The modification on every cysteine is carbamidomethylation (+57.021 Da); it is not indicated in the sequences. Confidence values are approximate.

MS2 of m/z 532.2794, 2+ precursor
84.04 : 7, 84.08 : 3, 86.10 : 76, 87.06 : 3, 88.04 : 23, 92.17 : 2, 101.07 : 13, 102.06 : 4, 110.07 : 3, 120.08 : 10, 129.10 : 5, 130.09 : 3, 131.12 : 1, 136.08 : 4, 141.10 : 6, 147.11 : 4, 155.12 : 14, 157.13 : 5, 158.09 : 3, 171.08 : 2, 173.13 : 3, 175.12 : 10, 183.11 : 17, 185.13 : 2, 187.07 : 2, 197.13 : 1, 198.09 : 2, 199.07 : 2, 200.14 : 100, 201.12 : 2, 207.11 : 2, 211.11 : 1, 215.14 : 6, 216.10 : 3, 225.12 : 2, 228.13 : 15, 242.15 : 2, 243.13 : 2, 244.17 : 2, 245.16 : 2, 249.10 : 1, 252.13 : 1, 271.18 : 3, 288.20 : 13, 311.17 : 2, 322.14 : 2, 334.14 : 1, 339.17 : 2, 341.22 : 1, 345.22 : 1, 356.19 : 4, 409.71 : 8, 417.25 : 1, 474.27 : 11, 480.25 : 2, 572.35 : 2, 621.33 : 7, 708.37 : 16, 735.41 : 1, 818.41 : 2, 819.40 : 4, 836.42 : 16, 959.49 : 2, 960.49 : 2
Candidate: NIQSFGELR (99%)
Modifications: none | Precursor mass error: -1.5 ppm | Explained intensity: 74% | Bonds covered: 7 of 8 | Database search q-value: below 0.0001 | Protein's organism: Aliivibrio salmonicida | Residues the ladder does not order: N1-I2
Annotated peaks: 175.12: y1, 288.20: y2, 417.25: y3, 474.27: y4, 621.33: y5, 311.17: y5++, 708.37: y6, 836.42: y7, 228.13: b2, 356.19: b3, 158.09: y1-NH3, 271.18: y2-NH3, 818.41: y7-H2O, 819.40: y7-NH3, 409.71: y7-H2O++, 211.11: b2-NH3, 339.17: b3-NH3, 87.06: a1, 200.14: a2, 187.07: GE internal, 198.09: QS-H2O internal, 215.14: EL-CO internal, 216.10: QS internal, 225.12: EL-H2O internal, 242.15: IQ internal, 243.13: EL internal, 334.14: FGE internal, 84.04: E-H2O immonium, 86.10: L/I immonium, 101.07: Q immonium, 102.06: E immonium, 120.08: F immonium

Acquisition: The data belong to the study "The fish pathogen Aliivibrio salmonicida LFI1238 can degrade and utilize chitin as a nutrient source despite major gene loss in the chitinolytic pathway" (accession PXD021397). Taxon: Aliivibrio salmonicida LFI1238. Experimental condition: strain: LFI1238; medium: minimal medium with 1% beta-chitin as sole carbon source; time: mid-exponential phase. Digested with trypsin. Data were collected with HCD fragmentation on Q Exactive.